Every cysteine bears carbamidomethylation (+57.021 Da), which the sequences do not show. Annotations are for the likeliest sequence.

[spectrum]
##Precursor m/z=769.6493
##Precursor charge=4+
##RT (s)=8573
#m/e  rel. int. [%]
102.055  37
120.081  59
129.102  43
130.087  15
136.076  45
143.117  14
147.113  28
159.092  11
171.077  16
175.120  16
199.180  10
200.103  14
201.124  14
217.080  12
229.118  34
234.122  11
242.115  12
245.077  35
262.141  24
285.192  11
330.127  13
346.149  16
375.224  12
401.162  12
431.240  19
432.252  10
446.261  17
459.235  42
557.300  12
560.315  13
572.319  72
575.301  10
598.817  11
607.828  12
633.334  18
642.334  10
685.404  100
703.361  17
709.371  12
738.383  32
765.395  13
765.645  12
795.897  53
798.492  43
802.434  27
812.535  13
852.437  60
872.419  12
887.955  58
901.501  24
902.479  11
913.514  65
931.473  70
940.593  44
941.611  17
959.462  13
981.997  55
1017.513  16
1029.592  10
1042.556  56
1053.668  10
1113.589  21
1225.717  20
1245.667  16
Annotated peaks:
m/z 147.113: y1
m/z 262.141: y2
m/z 375.224: y3
m/z 446.261: y4
m/z 575.301: y5
m/z 703.361: y6
m/z 802.434: y7
m/z 901.501: y8
m/z 1029.592: y9
m/z 1245.667: y11
m/z 738.383: y13²⁺
m/z 795.897: y14²⁺
m/z 852.437: y15²⁺
m/z 887.955: y16²⁺
m/z 931.473: y17²⁺
m/z 981.997: y18²⁺
m/z 1017.513: y19²⁺
m/z 346.149: b3
m/z 459.235: b4
m/z 572.319: b5
m/z 685.404: b6
m/z 798.492: b7
m/z 913.514: b8
m/z 1042.556: b9
m/z 1113.589: b10
m/z 557.300: b10²⁺
m/z 607.828: b11²⁺
m/z 129.102: y1-H2O
m/z 130.087: y1-NH3
m/z 598.817: b11-H2O²⁺
m/z 642.334: b12-H2O²⁺
m/z 431.240: a4
m/z 765.395: p-NH3⁴⁺
m/z 201.124: LD-CO internal
m/z 217.080: DT internal
m/z 229.118: LD internal
m/z 245.077: DE internal
m/z 102.055: Imm-E
m/z 765.645: p-NH3⁴⁺ isotope
Possible identities:
* (pyro)-QPHILLLDEATSALDTESEKVVQEALDK 0.99
Mods: cyclisation to pyroglutamate on the N-terminus | Intensity explained: 74% | Bond coverage: 23 of 27 | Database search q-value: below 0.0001 | Order not fixed by the main ion series: Q1-H3, T16-E17, S18-E19

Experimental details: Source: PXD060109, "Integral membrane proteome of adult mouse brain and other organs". Sample source (organism): Mus musculus. Conditions of this sample: genotype: wild type; material: intestine; extract: integral membrane fraction (carbonate-extracted); time: adult. For digestion, trypsin was used.